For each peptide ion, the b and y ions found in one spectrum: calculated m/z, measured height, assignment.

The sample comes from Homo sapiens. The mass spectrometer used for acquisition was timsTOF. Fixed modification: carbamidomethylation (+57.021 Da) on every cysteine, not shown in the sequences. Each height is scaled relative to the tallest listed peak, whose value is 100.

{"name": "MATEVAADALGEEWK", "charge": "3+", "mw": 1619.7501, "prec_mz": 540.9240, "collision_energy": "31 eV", "ms2": [[333.192, 18, "y2+"], [381.195, 38, "y6++"], [433.175, 5, "b4+"], [462.235, 8, "y3+"], [532.244, 40, "b5+"], [591.277, 17, "y4+"], [603.281, 28, "b6+"], [648.299, 100, "y5+"], [659.320, 37, "y12++"], [674.318, 16, "b7+"], [761.383, 41, "y6+"], [789.345, 12, "b8+"], [832.420, 37, "y7+"], [860.382, 27, "b9+"], [947.447, 27, "y8+"], [1018.484, 26, "y9+"], [1089.521, 20, "y10+"]]}

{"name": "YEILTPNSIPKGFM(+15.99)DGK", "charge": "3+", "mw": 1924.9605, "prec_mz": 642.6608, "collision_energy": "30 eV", "ms2": [[466.197, 35, "y4+"], [613.265, 49, "y5+"], [653.827, 100, "y12++"], [670.286, 44, "y6+"], [717.382, 24, "b6+"], [730.893, 77, "b13++"], [895.434, 87, "y8+"]]}

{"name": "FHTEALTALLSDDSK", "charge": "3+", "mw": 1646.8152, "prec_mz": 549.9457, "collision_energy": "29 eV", "ms2": [[234.145, 13, "y2+"], [285.135, 7, "b2+"], [349.172, 9, "y3+"], [386.182, 12, "b3+"], [400.701, 24, "b7++"], [464.199, 14, "y4+"], [475.245, 2, "y9++"], [492.761, 13, "b9++"], [515.225, 9, "b4+"], [551.231, 74, "y5+"], [586.262, 51, "b5+"], [592.819, 8, "b11++"], [664.315, 100, "y6+"], [699.346, 50, "b6+"], [777.399, 24, "y7+"], [800.394, 16, "b7+"], [848.436, 21, "y8+"], [871.431, 14, "b8+"], [949.484, 13, "y9+"], [984.515, 10, "b9+"]]}

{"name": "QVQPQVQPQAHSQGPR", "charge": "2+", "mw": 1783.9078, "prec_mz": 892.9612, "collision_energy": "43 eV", "ms2": [[329.193, 41, "y3+"], [453.246, 100, "b4+"], [581.304, 30, "b5+"], [680.373, 83, "b6+"], [752.380, 38, "y7+"], [977.491, 10, "y9+"], [1204.618, 17, "y11+"]]}

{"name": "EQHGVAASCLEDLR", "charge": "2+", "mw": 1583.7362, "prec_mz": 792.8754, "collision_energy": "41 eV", "ms2": [[288.203, 47, "y2+"], [395.167, 47, "b3+"], [403.230, 34, "y3+"], [452.189, 100, "b4+"], [532.273, 10, "y4+"], [551.257, 80, "b5+"], [622.294, 30, "b6+"], [645.357, 46, "y5+"], [693.331, 52, "b7+"], [780.363, 23, "b8+"], [805.387, 33, "y6+"], [892.419, 20, "y7+"], [940.394, 33, "b9+"], [963.456, 39, "y8+"], [1034.494, 60, "y9+"], [1053.478, 43, "b10+"], [1133.562, 52, "y10+"], [1182.521, 27, "b11+"], [1190.583, 30, "y11+"], [1297.548, 19, "b12+"], [1327.642, 25, "y12+"]]}

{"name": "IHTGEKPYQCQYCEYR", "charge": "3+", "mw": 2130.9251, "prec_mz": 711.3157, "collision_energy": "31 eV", "ms2": [[338.182, 50, "y2+"], [467.225, 84, "y3+"], [538.262, 58, "b5+"], [539.708, 100, "y7++"], [627.255, 34, "y4+"], [666.357, 82, "b6+"], [671.814, 76, "b11++"], [733.795, 99, "y10++"], [797.842, 97, "y11++"], [918.377, 42, "y6+"], [926.473, 75, "b8+"], [941.398, 51, "y14++"], [1466.583, 25, "y10+"]]}

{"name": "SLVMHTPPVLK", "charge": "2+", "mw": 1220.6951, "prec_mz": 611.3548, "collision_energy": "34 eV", "ms2": [[260.197, 12, "y2+"], [300.192, 33, "b3+"], [431.232, 42, "b4+"], [456.318, 36, "y4+"], [553.371, 100, "y5+"], [568.291, 27, "b5+"], [654.419, 40, "y6+"], [669.339, 29, "b6+"], [766.392, 6, "b7+"], [791.477, 45, "y7+"], [863.444, 10, "b8+"], [922.518, 29, "y8+"], [962.513, 29, "b9+"], [1021.586, 25, "y9+"]]}

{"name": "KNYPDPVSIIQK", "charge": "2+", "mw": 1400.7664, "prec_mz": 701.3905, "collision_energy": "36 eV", "ms2": [[243.145, 79, "b2+"], [275.171, 41, "y2+"], [388.255, 100, "y3+"], [406.208, 52, "b3+"], [501.340, 58, "y4+"], [588.372, 73, "y5+"], [618.288, 82, "b5+"], [784.493, 34, "y7+"], [814.409, 84, "b7+"], [901.441, 55, "b8+"], [996.572, 67, "y9+"], [1014.525, 56, "b9+"], [1127.609, 44, "b10+"], [1159.636, 58, "y10+"], [1255.668, 49, "b11+"], [1273.679, 56, "y11+"]]}

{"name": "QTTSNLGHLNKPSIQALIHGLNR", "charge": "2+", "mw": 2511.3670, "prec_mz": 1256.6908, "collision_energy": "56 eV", "ms2": [[459.267, 100, "y4+"], [596.326, 30, "y5+"], [839.401, 66, "b8+"], [952.485, 23, "b9+"], [1194.623, 52, "b11+"], [1318.759, 15, "y12+"]]}

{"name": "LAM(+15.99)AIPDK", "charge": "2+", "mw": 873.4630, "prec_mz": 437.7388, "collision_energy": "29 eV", "ms2": [[262.140, 29, "y2+"], [332.164, 33, "b3+"], [472.277, 51, "y4+"], [516.285, 26, "b5+"], [543.314, 32, "y5+"], [613.338, 83, "b6+"], [728.365, 100, "b7+"]]}